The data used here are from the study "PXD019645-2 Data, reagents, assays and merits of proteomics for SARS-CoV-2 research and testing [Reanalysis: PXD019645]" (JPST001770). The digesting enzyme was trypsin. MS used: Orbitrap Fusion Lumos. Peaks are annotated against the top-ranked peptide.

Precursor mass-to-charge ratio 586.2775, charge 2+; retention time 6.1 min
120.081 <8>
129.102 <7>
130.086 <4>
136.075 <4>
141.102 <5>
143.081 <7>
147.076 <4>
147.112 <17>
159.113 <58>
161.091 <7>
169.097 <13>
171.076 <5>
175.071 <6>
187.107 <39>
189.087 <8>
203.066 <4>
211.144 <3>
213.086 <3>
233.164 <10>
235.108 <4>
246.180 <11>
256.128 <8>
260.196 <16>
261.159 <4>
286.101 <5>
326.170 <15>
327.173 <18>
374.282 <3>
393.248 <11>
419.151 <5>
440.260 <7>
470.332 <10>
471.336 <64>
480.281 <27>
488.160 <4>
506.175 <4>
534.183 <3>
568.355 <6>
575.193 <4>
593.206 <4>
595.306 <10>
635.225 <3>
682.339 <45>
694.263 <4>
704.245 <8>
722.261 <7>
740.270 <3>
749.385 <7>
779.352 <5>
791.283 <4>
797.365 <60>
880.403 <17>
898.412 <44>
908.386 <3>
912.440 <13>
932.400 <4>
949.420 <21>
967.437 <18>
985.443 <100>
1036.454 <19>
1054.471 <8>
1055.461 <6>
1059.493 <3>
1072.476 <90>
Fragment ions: 147.11 y(1) +K, 246.18 y(2) +V, 393.25 y(3) +F, 480.28 y(4) +S, 595.31 y(5) +D, 682.34 y(6) +S, 797.37 y(7) +D, 898.41 y(8) +T, 985.44 y(9) +S, 1072.48 y(10) +S, 187.11 b(2) +VS, 129.10 y(1)-H2O, 130.09 y(1)-NH3, 779.35 y(7)-H2O, 880.40 y(8)-H2O, 967.44 y(9)-H2O, 1054.47 y(10)-H2O, 169.10 b(2)-H2O, 256.13 b(3)-H2O, 159.11 a(2), 147.08 int SS-CO, 161.09 int ST-CO, 171.08 int ST-H2O, 175.07 int SS, 189.09 int ST, 203.07 int DS, 235.11 int SF, 120.08 imm(F)
What it could be: {"VSSTDSDSFVK": "secure, 99%"}
Mods: none
Molecular formula: C49H78N12O21
Explained intensity: 67%